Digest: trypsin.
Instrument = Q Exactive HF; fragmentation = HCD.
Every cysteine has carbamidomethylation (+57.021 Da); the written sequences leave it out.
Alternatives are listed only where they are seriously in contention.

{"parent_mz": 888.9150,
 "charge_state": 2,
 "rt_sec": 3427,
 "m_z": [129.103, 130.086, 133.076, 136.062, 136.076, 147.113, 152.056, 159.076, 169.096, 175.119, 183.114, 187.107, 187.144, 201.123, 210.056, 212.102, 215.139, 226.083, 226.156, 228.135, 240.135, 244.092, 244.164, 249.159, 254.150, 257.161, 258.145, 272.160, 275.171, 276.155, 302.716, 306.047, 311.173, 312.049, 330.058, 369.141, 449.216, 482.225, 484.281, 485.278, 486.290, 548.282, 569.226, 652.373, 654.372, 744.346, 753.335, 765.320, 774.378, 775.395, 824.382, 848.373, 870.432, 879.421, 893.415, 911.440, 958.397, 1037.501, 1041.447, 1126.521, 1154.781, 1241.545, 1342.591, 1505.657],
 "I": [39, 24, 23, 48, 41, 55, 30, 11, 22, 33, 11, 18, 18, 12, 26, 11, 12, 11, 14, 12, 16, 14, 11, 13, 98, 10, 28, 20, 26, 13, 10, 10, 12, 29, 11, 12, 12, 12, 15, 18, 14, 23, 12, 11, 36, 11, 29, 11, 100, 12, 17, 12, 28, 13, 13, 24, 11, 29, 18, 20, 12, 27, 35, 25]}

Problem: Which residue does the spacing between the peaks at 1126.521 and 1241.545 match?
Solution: A gap of 115.024 fits aspartate (D), residue mass 115.027.

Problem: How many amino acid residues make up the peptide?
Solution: Number of residues: 15.

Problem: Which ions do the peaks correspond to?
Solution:
147.113: y1
275.171: y2
548.282: y4
774.378: y6
911.440: y7
1126.521: y9
1241.545: y10
1342.591: y11
1505.657: y12
753.335: y12^2
159.076: b2
272.160: b3
129.103: y1-H2O
130.086: y1-NH3
257.161: y2-H2O
258.145: y2-NH3
254.150: b3-H2O
848.373: b8-H2O
244.164: a3
187.144: internal TI-CO
215.139: internal TI
136.076: immonium Y

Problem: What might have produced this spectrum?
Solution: GTIYTDSQHPESWQK, probability 0.99

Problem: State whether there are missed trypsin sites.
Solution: No missed cleavages.

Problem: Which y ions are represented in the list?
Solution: y1, y2, y4, y6, y7, y9, y10, y11 and y12.

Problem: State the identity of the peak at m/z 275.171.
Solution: m/z 275.171 is identified as y2, representing the last 2 residues (QK), charge 1+.